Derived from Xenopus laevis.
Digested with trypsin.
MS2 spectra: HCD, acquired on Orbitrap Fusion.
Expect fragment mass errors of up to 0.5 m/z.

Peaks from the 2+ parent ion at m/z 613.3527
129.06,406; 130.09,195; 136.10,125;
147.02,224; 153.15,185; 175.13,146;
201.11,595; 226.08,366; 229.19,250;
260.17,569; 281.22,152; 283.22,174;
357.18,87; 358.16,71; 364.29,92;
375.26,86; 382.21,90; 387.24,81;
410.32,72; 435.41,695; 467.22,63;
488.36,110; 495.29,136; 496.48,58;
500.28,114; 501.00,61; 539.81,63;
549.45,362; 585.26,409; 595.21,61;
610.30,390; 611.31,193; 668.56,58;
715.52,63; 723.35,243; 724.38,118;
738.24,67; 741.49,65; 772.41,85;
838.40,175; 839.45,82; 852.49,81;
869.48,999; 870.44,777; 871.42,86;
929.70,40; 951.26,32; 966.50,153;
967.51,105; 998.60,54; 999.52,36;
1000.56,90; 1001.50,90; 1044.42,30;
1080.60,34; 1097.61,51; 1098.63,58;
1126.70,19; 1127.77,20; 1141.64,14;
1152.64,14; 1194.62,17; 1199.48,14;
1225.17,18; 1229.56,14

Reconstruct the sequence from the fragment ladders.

From precursor m/z 613.3527 and charge 2+, the neutral mass comes to 1224.691 Da.

Starting from water plus a proton (19.018), the y series reads from the C-terminus:
y1 147.02: +128.00 = K/Q
y2 260.17: +113.15 = L/I
y3 375.26: +115.09 = D
y4 488.36: +113.10 = L/I
y6 715.52: +227.16 = a mass that would fit A + R, or K/Q + V, or L/I + N
y7 772.41: +56.89 = G
y8 869.48: +97.07 = P
y9 1000.56: +131.08 = M
y10 1097.61: +97.05 = P
What remains between the final y ion and the whole peptide (MH+)? 128.09 = a mass that would fit K/Q, or A + G

In the b series, reading runs from the N-terminus and begins at a proton (1.007):
b 129.06: +128.05 = a mass that would fit K/Q, or A + G
b 226.08: +97.02 = P
b 738.24: +512.16 = an open gap
b 966.50: +228.26 = a mass that would fit D + L/I, or E + V, or M + P, or N + N
Remainder from the last b ion to MH+ minus water: 241.19 = a mass that would fit K/Q + L/I

Putting the steps together: [128.05]PMPG[227.16]LDL(K/Q). This is not a full sequence. L = Leu or Ile.

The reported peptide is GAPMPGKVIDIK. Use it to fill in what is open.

128.05: GA, 128.059 by calculation
227.16: KV, 227.163 by calculation
The whole peptide comes to 1224.690 Da, against 1224.691 measured.

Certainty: near certain, 99%
Fragment annotation:
  147.02 y1
  260.17 y2
  375.26 y3
  488.36 y4
  715.52 y6
  772.41 y7
  387.24 y7++
  869.48 y8
  435.41 y8++
  1000.56 y9
  501.00 y9++
  1097.61 y10
  549.45 y10++
  585.26 y11++
  129.06 b2
  226.08 b3
  738.24 b8
  966.50 b10
  852.49 y8-NH3
  1080.60 y10-NH3
  357.18 b4 or y3-H2O
  967.51 b10 isotope